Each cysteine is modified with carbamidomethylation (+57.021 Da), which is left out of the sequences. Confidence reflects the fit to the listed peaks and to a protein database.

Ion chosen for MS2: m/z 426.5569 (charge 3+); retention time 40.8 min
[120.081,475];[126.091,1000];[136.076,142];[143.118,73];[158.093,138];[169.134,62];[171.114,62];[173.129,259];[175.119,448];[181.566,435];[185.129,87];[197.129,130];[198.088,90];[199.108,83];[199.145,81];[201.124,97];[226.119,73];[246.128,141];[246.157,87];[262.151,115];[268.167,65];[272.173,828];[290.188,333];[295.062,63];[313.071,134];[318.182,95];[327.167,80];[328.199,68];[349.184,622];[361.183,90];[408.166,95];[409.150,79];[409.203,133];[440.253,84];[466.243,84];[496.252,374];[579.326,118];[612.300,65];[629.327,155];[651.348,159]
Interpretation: TPQIGDK(+42.01)FSSR (99%)
Intensity explained: 46%; Neutral mass: 1276.649 Da; Order not shown by the fragments: T1-P2, G5-D6
Annotated peaks: 175.119: y(1) | 262.151: y(2) | 349.184: y(3) | 496.252: y(4) | 199.108: b(2) | 327.167: b(3) | 440.253: b(4) | 612.300: b(6) | 158.093: y(1)-NH3 | 171.114: a(2) | 120.081: imm(F) | 126.091: imm(K(ac)-NH3) | 143.118: imm(K(ac))

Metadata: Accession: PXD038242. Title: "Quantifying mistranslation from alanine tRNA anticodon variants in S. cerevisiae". The specimen is from Saccharomyces cerevisiae. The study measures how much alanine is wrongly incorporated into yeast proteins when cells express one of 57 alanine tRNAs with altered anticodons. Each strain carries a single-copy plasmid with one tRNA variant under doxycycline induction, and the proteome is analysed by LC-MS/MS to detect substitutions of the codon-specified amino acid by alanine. Conditions of this sample: material: cells; medium: medium lacking leucine and uracil. Digestion protease: trypsin. The peptide ions were fragmented by HCD; the mass spectrometer was Orbitrap Eclipse.